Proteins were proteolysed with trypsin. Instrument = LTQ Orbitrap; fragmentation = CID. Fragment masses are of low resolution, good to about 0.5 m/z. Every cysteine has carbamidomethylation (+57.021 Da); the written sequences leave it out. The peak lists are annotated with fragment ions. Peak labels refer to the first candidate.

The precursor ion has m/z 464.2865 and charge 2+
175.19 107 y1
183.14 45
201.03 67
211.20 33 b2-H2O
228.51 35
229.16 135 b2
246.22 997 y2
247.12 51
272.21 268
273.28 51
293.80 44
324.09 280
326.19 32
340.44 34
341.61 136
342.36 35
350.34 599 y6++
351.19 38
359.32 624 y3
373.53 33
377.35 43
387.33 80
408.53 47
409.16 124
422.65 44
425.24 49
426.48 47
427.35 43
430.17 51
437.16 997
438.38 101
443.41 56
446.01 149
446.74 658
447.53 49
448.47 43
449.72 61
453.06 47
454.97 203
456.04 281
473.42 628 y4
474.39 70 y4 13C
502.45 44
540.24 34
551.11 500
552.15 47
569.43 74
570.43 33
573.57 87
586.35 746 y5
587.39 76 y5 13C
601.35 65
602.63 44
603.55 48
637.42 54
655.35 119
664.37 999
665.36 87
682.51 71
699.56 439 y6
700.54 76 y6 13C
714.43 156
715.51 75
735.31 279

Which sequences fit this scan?
EVLLNIAR (prob. 99%)

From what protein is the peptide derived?
T-complex protein 1 subunit alpha (Tb11.01.8510, Q381B0), residues 103 to 110.

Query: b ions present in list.
b2.

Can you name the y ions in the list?
y1, y2, y3, y4, y5 and y6.